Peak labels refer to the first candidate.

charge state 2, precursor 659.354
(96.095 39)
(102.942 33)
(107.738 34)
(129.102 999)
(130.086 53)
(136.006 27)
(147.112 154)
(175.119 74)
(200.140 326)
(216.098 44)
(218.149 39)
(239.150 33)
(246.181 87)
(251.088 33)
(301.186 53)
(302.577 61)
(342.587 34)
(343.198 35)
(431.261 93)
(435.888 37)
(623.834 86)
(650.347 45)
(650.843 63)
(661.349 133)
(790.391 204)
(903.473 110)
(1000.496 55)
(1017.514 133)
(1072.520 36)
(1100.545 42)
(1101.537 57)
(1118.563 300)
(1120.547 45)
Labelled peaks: {"129.102": "y1-H2O+", "130.086": "y1-NH3+", "147.112": "y1+", "200.140": "b2+", "216.098": "int TN", "246.181": "y2+", "301.186": "b3+", "431.261": "y4+", "623.834": "y11++", "650.347": "parent-H2O++", "650.843": "parent-NH3++", "661.349": "y6+", "790.391": "y7+", "903.473": "y8+", "1000.496": "y9-NH3+", "1017.514": "y9+", "1072.520": "b10+", "1100.545": "y10-H2O+", "1101.537": "y10-NH3+", "1118.563": "y10+"}
Peptide matches: {"AKTNLETEGQVK": "99%"}
Mods: none; Formula: C55H96N16O21; Calculated mass: 1316.6936 Da; Explained intensity: 85%; Backbone bonds with an ion: 9 of 11; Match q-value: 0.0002; Species: Aspergillus brasiliensis; Measured neutral mass: 1316.693 Da

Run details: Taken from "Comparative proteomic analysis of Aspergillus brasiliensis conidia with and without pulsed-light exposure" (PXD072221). Sample species: Aspergillus brasiliensis CBS 101740. Proteins briefly migrated in SDS-PAGE, excised as a single band, cysteines alkylated, trypsin digested; label-free LC-MS/MS on a Q Exactive HF. Protease: trypsin. MS used: Q Exactive HF.